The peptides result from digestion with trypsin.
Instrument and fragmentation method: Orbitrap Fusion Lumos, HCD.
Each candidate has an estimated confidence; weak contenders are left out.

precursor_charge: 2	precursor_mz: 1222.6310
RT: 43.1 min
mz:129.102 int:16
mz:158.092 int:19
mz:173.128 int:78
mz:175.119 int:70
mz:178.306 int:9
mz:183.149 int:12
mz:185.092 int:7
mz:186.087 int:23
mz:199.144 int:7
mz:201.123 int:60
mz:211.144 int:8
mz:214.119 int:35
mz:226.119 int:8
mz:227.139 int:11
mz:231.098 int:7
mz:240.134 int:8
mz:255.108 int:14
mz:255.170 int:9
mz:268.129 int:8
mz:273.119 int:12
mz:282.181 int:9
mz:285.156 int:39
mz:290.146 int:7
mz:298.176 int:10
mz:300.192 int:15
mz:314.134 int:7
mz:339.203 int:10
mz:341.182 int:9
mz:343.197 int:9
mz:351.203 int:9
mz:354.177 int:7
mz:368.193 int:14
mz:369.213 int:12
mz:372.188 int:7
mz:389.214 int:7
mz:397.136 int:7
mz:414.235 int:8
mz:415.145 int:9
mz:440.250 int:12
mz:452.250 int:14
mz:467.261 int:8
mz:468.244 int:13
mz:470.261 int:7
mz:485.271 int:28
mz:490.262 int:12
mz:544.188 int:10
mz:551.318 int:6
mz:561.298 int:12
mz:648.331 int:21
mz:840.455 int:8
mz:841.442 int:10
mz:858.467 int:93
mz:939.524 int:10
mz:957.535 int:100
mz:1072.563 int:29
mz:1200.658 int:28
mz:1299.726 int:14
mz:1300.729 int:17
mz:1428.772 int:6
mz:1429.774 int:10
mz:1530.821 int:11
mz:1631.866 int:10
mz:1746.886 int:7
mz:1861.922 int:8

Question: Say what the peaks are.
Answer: 158.092 [y1-NH3], 173.128 [a2], 175.119 [y1], 183.149 [internal PI-CO], 186.087 [internal NA], 201.123 [b2], 211.144 [internal PI], 214.119 [internal VN], 231.098 [internal TE], 273.119 [y2-NH3], 282.181 [b3-H2O], 285.156 [internal VNA], 290.146 [y2], 298.176 [internal PIS], 300.192 [b3], 343.197 [internal VKD], 369.213 [internal PISA], 372.188 [y3-NH3], 389.214 [y3], 414.235 [b4], 440.250 [internal KDVP], 467.261 [b5-H2O], 468.244 [b5-NH3], 470.261 [internal PISAT], 485.271 [b5], 490.262 [y4], 561.298 [y5], 648.331 [y6], 840.455 [y8-H2O], 841.442 [y8-NH3], 858.467 [y8], 939.524 [y9-H2O], 957.535 [y9], 1072.563 [y10], 1200.658 [y11], 1299.726 [y12], 1300.729 [y12 M+1], 1428.772 [y13], 1429.774 [y13 M+1]

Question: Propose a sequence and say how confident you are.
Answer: SLVNAVDDTTEVKDVPISATVDR
Est. probability: 0.99

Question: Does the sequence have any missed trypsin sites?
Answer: Yes, 1: after K13.

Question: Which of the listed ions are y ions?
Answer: y1, y2, y3, y4, y5, y6, y8, y9, y10, y11, y12 and y13.